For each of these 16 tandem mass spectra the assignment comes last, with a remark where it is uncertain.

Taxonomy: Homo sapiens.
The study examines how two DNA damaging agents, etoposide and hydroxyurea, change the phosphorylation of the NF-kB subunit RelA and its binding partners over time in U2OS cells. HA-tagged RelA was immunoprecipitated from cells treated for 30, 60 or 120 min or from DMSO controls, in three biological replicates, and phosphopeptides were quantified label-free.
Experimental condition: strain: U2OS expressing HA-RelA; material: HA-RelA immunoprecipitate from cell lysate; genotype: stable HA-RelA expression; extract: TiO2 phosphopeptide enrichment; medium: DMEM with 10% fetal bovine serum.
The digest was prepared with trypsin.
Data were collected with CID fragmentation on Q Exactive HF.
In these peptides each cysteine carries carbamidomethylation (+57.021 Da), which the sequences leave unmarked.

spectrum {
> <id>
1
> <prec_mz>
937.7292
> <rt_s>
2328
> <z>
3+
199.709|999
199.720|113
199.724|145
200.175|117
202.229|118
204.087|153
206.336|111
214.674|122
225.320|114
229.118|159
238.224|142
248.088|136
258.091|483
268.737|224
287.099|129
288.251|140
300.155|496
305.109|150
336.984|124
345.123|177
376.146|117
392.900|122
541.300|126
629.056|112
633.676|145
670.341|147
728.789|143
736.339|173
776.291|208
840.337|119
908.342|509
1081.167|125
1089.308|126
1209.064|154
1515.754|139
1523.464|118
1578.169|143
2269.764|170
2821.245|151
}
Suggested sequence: VEALQEGPGGCGATAQS[Phospho]PLPCSSTAGDN
Certainty: very likely
Next best: VEALQEGPGGCGAT[Phospho]AQSPLPCSSTAGDN (long shot)
Localization is not certain.
What each peak is (top candidate): 908.342: y9, 300.155: b3, 345.123: int PCS, 229.118: b2, 305.109: y3, 670.341: b6, 248.088: y2, 287.099: y3-H2O, 541.300: b5, 376.146: y4

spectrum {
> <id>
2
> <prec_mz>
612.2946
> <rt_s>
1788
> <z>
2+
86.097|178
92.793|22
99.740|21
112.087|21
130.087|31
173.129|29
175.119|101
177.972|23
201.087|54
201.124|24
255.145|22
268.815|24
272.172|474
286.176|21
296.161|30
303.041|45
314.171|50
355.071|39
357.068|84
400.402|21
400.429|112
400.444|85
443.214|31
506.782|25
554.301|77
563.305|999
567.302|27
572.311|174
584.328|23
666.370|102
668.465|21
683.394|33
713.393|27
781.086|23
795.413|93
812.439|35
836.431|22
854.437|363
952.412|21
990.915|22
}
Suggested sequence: [Acetyl]-ASLEVSRS[Phospho]PR
Certainty: very likely
What each peak is: 563.305: p-H3PO4++, 272.172: y2, 854.437: b8-H3PO4, 86.097: imm(L/I), 175.119: y1, 201.087: b2, 314.171: b3, 812.439: y7-H3PO4, 683.394: y6-H3PO4, 443.214: b4, 296.161: b3-H2O, 173.129: int SL-CO, 506.782: y9-H3PO4++, 201.124: int SL, 584.328: y5-H3PO4, 255.145: y2-NH3, 952.412: b8, 286.176: a3, 112.087: imm(R-NH3)

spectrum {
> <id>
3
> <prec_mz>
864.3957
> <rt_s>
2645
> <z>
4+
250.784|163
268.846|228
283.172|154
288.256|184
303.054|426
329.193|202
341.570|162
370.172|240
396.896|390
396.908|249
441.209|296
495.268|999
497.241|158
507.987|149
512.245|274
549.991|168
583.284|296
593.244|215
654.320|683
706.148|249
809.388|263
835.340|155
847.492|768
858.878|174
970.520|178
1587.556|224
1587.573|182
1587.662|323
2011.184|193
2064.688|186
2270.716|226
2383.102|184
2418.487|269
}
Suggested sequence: [Acetyl]-AAQGAAAAVAAGTSGVAGEGEPGPGENAAAEGTAPS[Phospho]PGR
Certainty: toss-up
What each peak is: 495.268: y5-H3PO4, 654.320: b8, 441.209: b5, 583.284: b7, 512.245: b6, 809.388: y18-H3PO4++, 370.172: b4, 593.244: y5, 329.193: y3

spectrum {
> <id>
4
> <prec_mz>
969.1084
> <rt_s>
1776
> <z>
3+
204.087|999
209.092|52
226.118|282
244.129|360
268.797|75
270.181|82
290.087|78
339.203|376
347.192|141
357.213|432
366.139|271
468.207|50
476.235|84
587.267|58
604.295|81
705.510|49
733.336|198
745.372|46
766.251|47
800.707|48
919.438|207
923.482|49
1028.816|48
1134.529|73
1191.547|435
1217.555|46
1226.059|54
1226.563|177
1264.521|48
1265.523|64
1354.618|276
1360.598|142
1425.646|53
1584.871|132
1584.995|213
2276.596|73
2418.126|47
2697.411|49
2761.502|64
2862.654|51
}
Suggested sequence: DKLPS[Phospho]TAEVKEDSAYGSQSVEQEAEK
Certainty: toss-up
Next best: DKLPST[Phospho]AEVKEDSAYGSQSVEQEAEK (long shot); DKLPSTAEVKEDS[Phospho]AYGSQSVEQEAEK (long shot)
Localization is not certain.
What each peak is (top candidate): 1191.547: y11, 357.213: b3, 339.203: b3-H2O, 244.129: b2, 226.118: b2-H2O, 1354.618: y12, 919.438: y8, 733.336: y6, 347.192: y3, 476.235: y4, 604.295: y5, 1134.529: y10, 587.267: y5-NH3, 1226.059: y23-H3PO4++, 1425.646: y13, 923.482: b9-H3PO4

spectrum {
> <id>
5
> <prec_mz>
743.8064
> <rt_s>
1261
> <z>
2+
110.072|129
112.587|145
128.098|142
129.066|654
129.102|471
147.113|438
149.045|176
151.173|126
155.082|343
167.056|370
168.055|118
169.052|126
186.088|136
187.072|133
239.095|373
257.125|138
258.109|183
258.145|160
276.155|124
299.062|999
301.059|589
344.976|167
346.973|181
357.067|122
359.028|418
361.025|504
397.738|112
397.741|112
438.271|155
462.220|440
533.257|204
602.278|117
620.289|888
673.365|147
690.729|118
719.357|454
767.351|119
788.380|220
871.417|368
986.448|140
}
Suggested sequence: GAAGENTS[Phospho]VSAGEEK
Certainty: very likely
Next best: GAAGENT[Phospho]SVSAGEEK (long shot)
Localization is not certain.
What each peak is (top candidate): 620.289: y6, 129.066: b2, 129.102: y1-H2O, 719.357: y7, 462.220: y4, 147.113: y1, 788.380: y8-H3PO4, 533.257: y5, 258.109: int AGE, 258.145: y2-H2O, 257.125: b4, 276.155: y2, 602.278: y6-H2O

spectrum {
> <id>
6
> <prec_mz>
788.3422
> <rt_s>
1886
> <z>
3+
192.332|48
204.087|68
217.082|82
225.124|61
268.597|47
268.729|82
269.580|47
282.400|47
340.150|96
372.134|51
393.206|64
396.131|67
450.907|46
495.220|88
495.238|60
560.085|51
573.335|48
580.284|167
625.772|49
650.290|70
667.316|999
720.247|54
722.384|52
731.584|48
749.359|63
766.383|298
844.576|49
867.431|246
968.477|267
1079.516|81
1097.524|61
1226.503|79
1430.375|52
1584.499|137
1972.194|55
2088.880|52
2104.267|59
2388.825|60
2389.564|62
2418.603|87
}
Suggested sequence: QIDSS[Phospho]PVGGETDETTVSQNYR
Certainty: likely
Next best: QIDS[Phospho]SPVGGETDETTVSQNYR (long shot)
Localization is not certain.
What each peak is (top candidate): 667.316: y5, 766.383: y6, 968.477: y8, 867.431: y7, 580.284: y4, 340.150: b3-NH3, 217.082: int TD, 1079.516: y9-H2O, 650.290: y5-NH3, 749.359: y6-NH3, 1097.524: y9, 225.124: b2-NH3

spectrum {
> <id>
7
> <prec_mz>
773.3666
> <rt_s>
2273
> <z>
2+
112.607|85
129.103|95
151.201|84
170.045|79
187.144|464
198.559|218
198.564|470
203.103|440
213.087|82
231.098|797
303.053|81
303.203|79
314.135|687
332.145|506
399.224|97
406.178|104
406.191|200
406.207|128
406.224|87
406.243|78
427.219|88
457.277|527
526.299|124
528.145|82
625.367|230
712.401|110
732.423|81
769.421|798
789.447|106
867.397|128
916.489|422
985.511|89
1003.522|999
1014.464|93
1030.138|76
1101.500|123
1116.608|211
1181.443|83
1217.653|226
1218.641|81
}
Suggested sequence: TETISFGSVS[Phospho]PGGVK
Certainty: near certain
What each peak is: 1003.522: y11-H3PO4, 769.421: y9-H3PO4, 231.098: b2, 314.135: b3-H2O, 457.277: y5, 332.145: b3, 203.103: a2, 916.489: y10-H3PO4, 625.367: y7-H3PO4, 1217.653: y13-H3PO4, 1116.608: y12-H3PO4, 867.397: y9, 526.299: y6-H3PO4, 1101.500: y11, 712.401: y8-H3PO4, 129.103: y1-H2O, 1014.464: y10, 427.219: b4-H2O, 213.087: b2-H2O, 303.203: y3

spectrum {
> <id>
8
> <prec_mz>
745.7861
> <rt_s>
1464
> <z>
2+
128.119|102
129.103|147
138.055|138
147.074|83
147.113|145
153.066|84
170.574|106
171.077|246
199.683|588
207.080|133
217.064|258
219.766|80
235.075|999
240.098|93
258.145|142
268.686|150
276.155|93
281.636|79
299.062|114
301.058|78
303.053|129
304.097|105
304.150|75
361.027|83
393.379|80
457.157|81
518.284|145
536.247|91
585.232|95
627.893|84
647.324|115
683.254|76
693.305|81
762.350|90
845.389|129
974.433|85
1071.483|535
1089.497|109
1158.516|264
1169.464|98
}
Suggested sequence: M[Oxidation]SSPET[Phospho]DEEIEK
Certainty: near certain
What each peak is: 235.075: b2, 1071.483: y9-H3PO4, 1158.516: y10-H3PO4, 217.064: b2-H2O, 171.077: b2-CH4SO, 129.103: y1-H2O, 518.284: y4, 147.113: y1, 258.145: y2-H2O, 207.080: a2, 845.389: y7-H3PO4, 647.324: y5, 304.097: b3-H2O, 1169.464: y9, 585.232: y9++, 276.155: y2, 536.247: y9-H3PO4++, 762.350: y6, 974.433: y8-H3PO4

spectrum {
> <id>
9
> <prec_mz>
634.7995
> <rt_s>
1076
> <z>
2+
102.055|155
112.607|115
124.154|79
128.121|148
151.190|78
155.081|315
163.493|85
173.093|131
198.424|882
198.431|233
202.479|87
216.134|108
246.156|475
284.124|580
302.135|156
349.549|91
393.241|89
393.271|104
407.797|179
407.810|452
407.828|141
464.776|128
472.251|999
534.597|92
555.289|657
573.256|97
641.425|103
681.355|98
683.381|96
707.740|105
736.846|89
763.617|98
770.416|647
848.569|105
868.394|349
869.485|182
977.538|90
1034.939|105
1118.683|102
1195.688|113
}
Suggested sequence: ATEVSKT[Phospho]PEAR
Certainty: near certain
What each peak is: 472.251: y4, 555.289: y5-H3PO4, 770.416: y7-H3PO4, 284.124: b3-H2O, 246.156: y2, 868.394: y7, 155.081: b2-H2O, 869.485: y8-H3PO4, 302.135: b3, 102.055: imm(E), 173.093: b2, 216.134: int SK, 683.381: y6-H3PO4

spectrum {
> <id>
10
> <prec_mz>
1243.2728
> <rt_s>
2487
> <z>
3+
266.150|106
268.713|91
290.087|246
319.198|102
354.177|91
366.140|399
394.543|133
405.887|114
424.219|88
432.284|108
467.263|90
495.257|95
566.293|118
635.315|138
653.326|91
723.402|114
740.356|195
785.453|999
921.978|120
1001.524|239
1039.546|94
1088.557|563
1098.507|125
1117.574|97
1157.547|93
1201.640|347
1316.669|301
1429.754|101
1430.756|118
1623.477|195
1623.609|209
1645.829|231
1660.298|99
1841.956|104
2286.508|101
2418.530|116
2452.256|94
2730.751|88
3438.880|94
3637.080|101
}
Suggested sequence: LVSPPASAAASSPSSSPS[Phospho]PQPVSELDLSSEPQQLTAK
Certainty: long shot
Next best: LVSPPASAAASSPSSS[Phospho]PSPQPVSELDLSSEPQQLTAK (long shot); LVSPPASAAASSPSS[Phospho]SPSPQPVSELDLSSEPQQLTAK (long shot); LVSPPASAAASSPS[Phospho]SSPSPQPVSELDLSSEPQQLTAK (long shot)
Localization is not certain.
What each peak is (top candidate): 785.453: y7, 1088.557: y10, 1201.640: y11, 1316.669: y12, 1001.524: y9, 1645.829: y15, 1430.756: y13 isotope, 723.402: b8, 432.284: y4, 266.150: int PPA, 1841.956: y17, 319.198: y3, 1429.754: y13, 495.257: int PPASAA, 1039.546: b12, 1157.547: y21-NH3++, 354.177: int PQQ, 467.263: int PQQL, 424.219: int PPASA

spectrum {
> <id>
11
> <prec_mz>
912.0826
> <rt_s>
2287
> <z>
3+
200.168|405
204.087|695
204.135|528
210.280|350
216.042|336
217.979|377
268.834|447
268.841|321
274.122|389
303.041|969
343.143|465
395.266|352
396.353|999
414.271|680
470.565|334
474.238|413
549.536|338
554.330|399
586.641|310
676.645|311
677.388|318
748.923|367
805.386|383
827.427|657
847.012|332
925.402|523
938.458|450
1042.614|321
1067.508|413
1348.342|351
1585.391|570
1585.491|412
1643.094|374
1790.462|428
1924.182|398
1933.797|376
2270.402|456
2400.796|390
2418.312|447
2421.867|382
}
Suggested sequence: ICSIYTQSGENSLVQEGSEAS[Phospho]PIGK
Certainty: very likely
What each peak is: 414.271: y4, 827.427: y9-H3PO4, 204.135: y2, 925.402: y9, 343.143: b3-H2O, 474.238: b4, 554.330: y6-H3PO4, 274.122: b2

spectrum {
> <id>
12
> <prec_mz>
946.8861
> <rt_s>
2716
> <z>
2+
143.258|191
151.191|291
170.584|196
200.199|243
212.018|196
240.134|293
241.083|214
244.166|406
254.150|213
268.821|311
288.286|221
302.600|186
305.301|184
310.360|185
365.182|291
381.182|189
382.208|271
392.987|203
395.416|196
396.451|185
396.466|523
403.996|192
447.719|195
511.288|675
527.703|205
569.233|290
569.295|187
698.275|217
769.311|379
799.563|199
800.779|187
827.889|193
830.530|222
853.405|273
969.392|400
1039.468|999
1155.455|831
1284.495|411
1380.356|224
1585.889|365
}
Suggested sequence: ASLGS[Phospho]LEGEAEAEASS[Phospho]PK
Certainty: toss-up
Next best: AS[Phospho]LGSLEGEAEAEASS[Phospho]PK (long shot)
Localization is not certain.
What each peak is (top candidate): 1155.455: y11, 511.288: b6-H3PO4, 1284.495: y12, 244.166: y2, 969.392: y9, 769.311: y7, 569.233: y5, 698.275: y6, 254.150: b3-H2O

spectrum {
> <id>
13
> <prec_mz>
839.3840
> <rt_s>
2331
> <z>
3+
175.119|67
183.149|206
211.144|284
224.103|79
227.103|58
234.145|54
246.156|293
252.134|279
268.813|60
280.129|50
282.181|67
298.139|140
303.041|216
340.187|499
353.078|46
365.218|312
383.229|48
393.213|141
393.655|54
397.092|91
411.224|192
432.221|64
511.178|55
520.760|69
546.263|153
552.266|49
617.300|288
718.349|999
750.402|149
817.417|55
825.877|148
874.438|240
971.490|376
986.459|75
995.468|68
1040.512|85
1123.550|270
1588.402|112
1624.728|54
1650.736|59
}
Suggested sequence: EPALPLEPDSGGNTS[Phospho]PGVTANGEAR
Certainty: near certain
What each peak is: 718.349: y7, 340.187: int PLE, 971.490: y10, 246.156: y2, 617.300: y6, 211.144: int LP, 874.438: y9, 183.149: int LP-CO, 411.224: b4, 546.263: y5, 750.402: b7, 393.213: b4-H2O, 298.139: b3, 1040.512: y11-H3PO4, 520.760: y11-H3PO4++, 175.119: y1, 282.181: int PAL, 432.221: y4, 227.103: b2, 817.417: y8, 280.129: b3-H2O, 552.266: int PLEPD, 383.229: a4

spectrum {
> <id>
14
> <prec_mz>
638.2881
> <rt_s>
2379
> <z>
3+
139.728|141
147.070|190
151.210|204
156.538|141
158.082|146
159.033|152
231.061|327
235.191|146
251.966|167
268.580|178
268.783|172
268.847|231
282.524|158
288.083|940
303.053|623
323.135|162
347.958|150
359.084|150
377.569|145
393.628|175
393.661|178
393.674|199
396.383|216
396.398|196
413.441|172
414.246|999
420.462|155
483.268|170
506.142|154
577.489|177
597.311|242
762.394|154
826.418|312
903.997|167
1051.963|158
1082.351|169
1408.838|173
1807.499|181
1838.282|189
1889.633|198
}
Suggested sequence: DDGVFVQEVTQNS[Phospho]PAAR
Certainty: very likely
What each peak is: 414.246: y4, 288.083: b3, 231.061: b2, 826.418: y8-H3PO4, 597.311: y6-H3PO4, 483.268: y5-H3PO4

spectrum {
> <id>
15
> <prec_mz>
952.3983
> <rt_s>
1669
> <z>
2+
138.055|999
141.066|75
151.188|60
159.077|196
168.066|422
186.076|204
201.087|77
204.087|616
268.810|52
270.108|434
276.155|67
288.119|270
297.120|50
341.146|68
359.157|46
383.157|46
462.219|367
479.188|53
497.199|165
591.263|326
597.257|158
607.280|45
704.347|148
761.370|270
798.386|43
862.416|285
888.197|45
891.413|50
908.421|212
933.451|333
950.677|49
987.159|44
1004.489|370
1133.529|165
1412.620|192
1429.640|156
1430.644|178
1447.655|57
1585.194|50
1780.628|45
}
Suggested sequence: GTEASS[Phospho]GTEAATGLEGEEK
Certainty: toss-up
Next best: GTEAS[Phospho]SGTEAATGLEGEEK (toss-up)
Localization is not certain.
What each peak is (top candidate): 270.108: b3-H2O, 1004.489: y10, 462.219: y4, 933.451: y9, 591.263: y5, 862.416: y8, 288.119: b3, 761.370: y7, 159.077: b2, 1133.529: y11, 704.347: y6, 201.087: int EA, 141.066: b2-H2O, 341.146: b4-H2O, 276.155: y2, 1447.655: y15-H3PO4, 359.157: b4

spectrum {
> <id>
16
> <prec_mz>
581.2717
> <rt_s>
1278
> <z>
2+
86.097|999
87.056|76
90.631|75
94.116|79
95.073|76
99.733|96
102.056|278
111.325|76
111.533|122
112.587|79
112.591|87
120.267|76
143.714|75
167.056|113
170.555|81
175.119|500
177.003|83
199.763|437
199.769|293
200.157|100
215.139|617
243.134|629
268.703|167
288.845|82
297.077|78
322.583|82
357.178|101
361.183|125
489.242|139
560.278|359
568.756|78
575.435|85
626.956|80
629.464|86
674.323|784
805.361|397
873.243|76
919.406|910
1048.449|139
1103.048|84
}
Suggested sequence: LENMNAQADR
Certainty: near certain
What each peak is: 86.097: imm(L/I), 919.406: y8, 674.323: y6, 243.134: b2, 215.139: a2, 175.119: y1, 805.361: y7, 560.278: y5, 102.056: imm(E), 489.242: y4, 1048.449: y9, 361.183: y3, 357.178: b3, 87.056: imm(N)